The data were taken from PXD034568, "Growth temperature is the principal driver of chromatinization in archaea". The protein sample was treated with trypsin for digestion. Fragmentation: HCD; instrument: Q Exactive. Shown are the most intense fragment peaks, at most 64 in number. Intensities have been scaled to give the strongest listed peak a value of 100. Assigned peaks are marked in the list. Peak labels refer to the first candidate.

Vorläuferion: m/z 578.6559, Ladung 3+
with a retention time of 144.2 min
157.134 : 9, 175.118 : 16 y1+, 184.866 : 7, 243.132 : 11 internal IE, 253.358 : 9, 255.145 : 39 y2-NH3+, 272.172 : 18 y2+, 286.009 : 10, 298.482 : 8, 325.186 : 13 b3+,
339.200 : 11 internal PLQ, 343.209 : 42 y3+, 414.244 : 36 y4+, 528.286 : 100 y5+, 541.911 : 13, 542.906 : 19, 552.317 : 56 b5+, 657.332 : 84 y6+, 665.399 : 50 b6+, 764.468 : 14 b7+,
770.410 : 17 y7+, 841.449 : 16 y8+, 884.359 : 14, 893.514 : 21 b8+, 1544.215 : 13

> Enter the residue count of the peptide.
Its length is 16 residues.

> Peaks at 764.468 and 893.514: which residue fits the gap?
A gap of 129.046 fits glutamate (E), residue mass 129.043.

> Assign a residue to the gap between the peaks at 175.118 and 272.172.
The residue mass of proline (P) is 97.053, which matches the gap of 97.054.

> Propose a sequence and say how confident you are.
NPLQVLVEAIENAAPR
Assignment confidence: 0.99

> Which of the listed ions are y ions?
y1, y2, y3, y4, y5, y6, y7 and y8.

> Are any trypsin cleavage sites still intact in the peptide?
Count: 0.